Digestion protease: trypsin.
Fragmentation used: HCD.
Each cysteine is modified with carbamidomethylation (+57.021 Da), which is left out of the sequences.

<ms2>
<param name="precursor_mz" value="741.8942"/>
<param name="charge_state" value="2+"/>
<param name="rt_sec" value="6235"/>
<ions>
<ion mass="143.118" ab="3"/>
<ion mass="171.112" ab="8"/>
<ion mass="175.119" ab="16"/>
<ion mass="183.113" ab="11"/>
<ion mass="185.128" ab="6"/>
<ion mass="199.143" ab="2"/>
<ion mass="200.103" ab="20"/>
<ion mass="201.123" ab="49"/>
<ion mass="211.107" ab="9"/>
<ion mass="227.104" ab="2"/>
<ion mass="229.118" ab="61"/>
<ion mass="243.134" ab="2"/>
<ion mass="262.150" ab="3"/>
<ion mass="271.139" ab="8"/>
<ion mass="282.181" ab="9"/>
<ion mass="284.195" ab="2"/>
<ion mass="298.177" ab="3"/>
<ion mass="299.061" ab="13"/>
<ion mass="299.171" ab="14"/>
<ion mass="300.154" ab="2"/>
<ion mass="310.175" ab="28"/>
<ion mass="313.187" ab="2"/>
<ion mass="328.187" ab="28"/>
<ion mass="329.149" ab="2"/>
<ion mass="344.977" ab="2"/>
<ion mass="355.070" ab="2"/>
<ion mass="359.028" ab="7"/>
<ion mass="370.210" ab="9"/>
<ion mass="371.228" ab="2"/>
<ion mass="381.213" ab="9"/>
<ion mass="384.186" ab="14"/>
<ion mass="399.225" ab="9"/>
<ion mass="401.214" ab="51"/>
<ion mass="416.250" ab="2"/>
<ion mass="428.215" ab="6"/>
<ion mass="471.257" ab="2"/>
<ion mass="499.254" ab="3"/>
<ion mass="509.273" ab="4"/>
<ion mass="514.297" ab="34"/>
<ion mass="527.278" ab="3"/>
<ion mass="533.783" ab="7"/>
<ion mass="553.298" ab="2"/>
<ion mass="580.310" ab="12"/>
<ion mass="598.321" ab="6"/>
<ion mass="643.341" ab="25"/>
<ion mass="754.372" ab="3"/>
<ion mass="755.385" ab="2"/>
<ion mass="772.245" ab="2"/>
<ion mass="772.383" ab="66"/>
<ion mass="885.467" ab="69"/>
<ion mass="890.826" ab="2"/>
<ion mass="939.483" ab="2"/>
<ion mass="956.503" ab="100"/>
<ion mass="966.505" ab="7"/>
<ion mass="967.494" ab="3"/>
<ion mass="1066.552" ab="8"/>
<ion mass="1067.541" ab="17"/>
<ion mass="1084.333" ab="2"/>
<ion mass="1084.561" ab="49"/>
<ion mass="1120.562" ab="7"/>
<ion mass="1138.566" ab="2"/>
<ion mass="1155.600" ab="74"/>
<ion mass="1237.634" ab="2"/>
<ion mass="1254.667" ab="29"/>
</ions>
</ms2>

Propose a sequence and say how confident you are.
EVVAQAIEELPER, almost certain

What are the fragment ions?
{"y(8)": 956.503, "y(10)": 1155.600, "y(7)": 885.467, "y(6)": 772.383, "b(2)": 229.118, "y(3)": 401.214, "a(2)": 201.123, "y(9)": 1084.561, "y(4)": 514.297, "y(11)": 1254.667, "b(3)": 328.187, "b(3)-H2O": 310.175, "y(5)": 643.341, "int. AQ": 200.103, "y(9)-NH3": 1067.541, "y(1)": 175.119, "y(3)-NH3": 384.186, "int. VAQ": 299.171, "b(6)-H2O": 580.310, "b(4)-H2O": 381.213, "b(2)-H2O": 211.107, "b(4)": 399.225, "int. VAQA": 370.210, "int. VA": 171.112, "y(9)-H2O": 1066.552, "int. AQA": 271.139, "y(9)-H2O²⁺": 533.783, "b(6)": 598.321, "int. AI": 185.128, "b(5)-H2O": 509.273, "y(6)-H2O": 754.372, "b(5)": 527.278, "int. VA-CO": 143.118, "y(10)-NH3": 1138.566, "y(8)-NH3": 939.483, "int. IE": 243.134, "y(11)-NH3": 1237.634, "int. VV": 199.143, "int. PE": 227.104, "int. QAI": 313.187, "a(4)": 371.228}

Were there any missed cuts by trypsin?
Missed cleavages: none.

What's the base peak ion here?
m/z 956.503: y(8), the last 8 residues (AIEELPER), charge 1+.

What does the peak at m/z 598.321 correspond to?
m/z: 598.321 | Ion: b(6) | Description: the first 6 residues (EVVAQA), charge 1+

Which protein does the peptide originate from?
RNA polymerase sigma factor (AZI87_04015, A0A162GL86, Bdellovibrio bacteriovorus), residues 193 to 205 (shared; other genes: 3).